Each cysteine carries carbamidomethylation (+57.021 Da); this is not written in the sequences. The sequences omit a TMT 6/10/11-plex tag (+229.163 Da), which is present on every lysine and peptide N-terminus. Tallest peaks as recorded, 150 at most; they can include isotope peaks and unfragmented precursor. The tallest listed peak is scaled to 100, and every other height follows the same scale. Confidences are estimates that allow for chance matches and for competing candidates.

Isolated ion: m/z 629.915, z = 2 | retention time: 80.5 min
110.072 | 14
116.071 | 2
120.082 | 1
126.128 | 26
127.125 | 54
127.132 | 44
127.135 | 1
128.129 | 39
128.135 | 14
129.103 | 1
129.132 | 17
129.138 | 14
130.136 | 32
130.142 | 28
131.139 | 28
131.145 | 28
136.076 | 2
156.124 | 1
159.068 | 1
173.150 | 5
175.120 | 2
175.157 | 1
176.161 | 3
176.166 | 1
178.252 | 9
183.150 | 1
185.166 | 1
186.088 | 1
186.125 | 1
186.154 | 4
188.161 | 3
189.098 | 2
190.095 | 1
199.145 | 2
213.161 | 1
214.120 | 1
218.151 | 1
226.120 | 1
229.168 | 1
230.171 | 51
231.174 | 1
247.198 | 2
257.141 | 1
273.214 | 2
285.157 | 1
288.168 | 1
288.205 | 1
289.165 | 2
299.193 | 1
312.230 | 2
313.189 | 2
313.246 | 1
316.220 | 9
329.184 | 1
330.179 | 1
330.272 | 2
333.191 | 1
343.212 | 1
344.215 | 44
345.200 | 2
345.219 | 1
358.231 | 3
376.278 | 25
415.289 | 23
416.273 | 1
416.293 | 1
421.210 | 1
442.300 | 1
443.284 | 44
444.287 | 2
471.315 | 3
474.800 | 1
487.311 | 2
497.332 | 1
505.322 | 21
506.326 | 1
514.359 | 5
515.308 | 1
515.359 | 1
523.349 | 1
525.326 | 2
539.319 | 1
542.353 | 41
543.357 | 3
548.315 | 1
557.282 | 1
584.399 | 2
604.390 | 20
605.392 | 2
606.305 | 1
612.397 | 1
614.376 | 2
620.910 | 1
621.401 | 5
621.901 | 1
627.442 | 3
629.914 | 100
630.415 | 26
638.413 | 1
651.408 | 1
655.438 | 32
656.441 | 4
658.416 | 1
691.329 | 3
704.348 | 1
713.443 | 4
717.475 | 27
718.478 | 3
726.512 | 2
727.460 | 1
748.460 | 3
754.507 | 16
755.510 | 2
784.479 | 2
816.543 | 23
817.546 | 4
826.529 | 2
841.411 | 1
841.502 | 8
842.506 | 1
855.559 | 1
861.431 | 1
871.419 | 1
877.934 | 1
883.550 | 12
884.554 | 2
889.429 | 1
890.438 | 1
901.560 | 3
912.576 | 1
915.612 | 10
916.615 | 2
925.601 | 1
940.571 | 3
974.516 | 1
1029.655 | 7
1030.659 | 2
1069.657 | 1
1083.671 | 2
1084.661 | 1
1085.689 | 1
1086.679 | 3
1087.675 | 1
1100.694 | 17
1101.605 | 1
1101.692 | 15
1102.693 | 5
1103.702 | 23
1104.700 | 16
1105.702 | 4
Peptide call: NVVLVEK
ID confidence: secure
Formula: C52[13C]8H105N11[15N]2O15; Bond coverage: 6 of 6; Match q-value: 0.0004; Protein match: Urocanate reductase (Dhaf_4309, B8FUP4); Taxon: Desulfitobacterium hafniense; Residues whose order the peaks leave open: none
Assigned peaks: 126.128: reporter ion, 127.125: reporter ion, 127.132: reporter ion, 127.135: reporter ion, 128.129: reporter ion, 128.135: reporter ion, 129.132: reporter ion, 129.138: reporter ion, 130.136: reporter ion, 130.142: reporter ion, 131.139: reporter ion, 131.145: reporter ion, 185.166: internal-VL-CO, 199.145: internal-VV, 213.161: internal-VL, 230.171: cleaved tag, 231.174: cleaved tag iso1, 312.230: internal-VVL, 316.220: a1+, 344.215: b1+, 345.219: b1+ iso1, 376.278: y1+, 415.289: a2+, 416.293: a2+ iso1, 443.284: b2+, 444.287: b2+ iso1, 487.311: y2-H2O+, 505.322: y2+, 506.326: y2+ iso1, 514.359: a3+, 515.359: a3+ iso1, 525.326: b3-NH3+, 542.353: b3+, 543.357: b3+ iso1, 604.390: y3+, 605.392: y3+ iso1, 620.910: precursor-H2O++, 621.401: precursor-NH3++, 621.901: precursor-NH3++ iso1, 627.442: a4+, 629.914: precursor++, 630.415: precursor++ iso1, 638.413: b4-NH3+, 655.438: b4+, 656.441: b4+ iso1, 717.475: y4+, 718.478: y4+ iso1, 726.512: a5+, 754.507: b5+, 755.510: b5+ iso1, 816.543: y5+, 817.546: y5+ iso1, 855.559: a6+, 883.550: b6+, 884.554: b6+ iso1, 915.612: y6+, 916.615: y6+ iso1

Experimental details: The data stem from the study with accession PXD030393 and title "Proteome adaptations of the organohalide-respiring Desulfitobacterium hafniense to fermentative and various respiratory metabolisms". Sample organism: Desulfitobacterium hafniense DCB-2. Recorded for this sample: strain: DCB-2; material: cells; extract: OFF-Gel peptide fraction; fraction: 09. The sample was digested using trypsin. Run on Orbitrap Fusion Lumos, fragmented with HCD.